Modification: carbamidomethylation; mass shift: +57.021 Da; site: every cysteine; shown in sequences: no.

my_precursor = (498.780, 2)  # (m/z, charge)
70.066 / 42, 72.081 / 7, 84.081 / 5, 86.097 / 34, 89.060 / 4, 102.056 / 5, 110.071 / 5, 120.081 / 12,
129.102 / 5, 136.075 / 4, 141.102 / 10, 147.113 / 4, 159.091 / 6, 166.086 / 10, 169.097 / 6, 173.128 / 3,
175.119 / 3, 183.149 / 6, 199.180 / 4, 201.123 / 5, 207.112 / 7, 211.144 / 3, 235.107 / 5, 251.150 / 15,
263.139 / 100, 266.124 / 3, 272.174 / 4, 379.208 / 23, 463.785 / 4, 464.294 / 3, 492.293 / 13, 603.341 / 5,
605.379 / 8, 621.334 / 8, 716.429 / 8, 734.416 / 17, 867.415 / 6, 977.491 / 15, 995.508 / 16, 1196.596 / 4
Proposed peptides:
1) LHQILEPF, probability 0.99
Modifications: none
Chemical formula: C48H73N11O12
Monoisotopic mass: 995.5440 Da
Intensity explained: 65%
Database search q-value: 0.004
Observed mass: 995.545 Da
Specificity: one end was not made by the enzyme
Peaks accounted for: 70.066 is imm(P), 86.097 is imm(L/I), 102.056 is imm(E), 110.071 is imm(H), 120.081 is imm(F), 166.086 is y1, 251.150 is b2, 263.139 is y2, 266.124 is HQ internal, 379.208 is b3, 464.294 is a4, 492.293 is b4, 605.379 is b5, 734.416 is b6

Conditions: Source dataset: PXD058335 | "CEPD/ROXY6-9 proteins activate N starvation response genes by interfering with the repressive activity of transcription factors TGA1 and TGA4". The biological source of the sample is Arabidopsis thaliana. The enzyme used for digestion was trypsin. For these measurements the instrument was Q Exactive HF. Where isotope peaks gave a fragment's charge, it was converted to its singly charged m/z.